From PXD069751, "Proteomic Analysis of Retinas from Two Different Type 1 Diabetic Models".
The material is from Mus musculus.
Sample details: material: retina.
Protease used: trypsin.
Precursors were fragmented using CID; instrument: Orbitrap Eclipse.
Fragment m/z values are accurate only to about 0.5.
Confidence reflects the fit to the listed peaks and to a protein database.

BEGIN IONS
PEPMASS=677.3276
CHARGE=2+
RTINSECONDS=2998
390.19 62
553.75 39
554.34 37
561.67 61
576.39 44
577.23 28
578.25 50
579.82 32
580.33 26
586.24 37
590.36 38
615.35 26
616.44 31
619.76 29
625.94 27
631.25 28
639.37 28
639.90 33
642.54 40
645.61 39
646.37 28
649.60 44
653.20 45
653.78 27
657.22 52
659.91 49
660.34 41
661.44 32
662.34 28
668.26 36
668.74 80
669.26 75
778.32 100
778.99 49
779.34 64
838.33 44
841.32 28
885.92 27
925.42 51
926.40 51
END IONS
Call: SLDLFGCEVTNR (prob. 65%); else something unlisted (prob. 35%)
Matched peaks:
390.19,y3
778.32,y7
925.42,y8
576.39,b5
615.35,b6-H2O
668.74,prec-H2O++